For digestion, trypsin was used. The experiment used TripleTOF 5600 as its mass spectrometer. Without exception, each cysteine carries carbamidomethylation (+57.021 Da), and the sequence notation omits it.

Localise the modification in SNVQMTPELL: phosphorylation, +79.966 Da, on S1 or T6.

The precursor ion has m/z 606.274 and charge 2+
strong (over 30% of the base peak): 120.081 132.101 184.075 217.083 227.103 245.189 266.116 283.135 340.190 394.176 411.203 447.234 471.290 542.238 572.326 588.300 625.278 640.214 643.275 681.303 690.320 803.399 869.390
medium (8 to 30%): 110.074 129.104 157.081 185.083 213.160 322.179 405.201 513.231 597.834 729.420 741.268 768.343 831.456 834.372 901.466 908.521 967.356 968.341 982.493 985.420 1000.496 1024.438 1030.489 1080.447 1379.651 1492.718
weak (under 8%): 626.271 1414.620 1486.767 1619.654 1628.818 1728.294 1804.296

The site is S1, that is, S[Phospho]NVQMTPELL. The site that agrees with y5 at 572.326 and b5 at 640.214 is S1 and not T6.

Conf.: confident, 99%
Annotation:
- y4, 471.290
- y5, 572.326
- b4-H3PO4, 411.203
- y2, 245.189
- y1, 132.101
- b2-H3PO4, 184.075
- b5, 640.214
- b6-H3PO4, 643.275
- b8-H3PO4, 869.390
- b3-H3PO4, 283.135
- b5-H3PO4, 542.238
- b6, 741.268
- b9, 1080.447
- b8, 967.356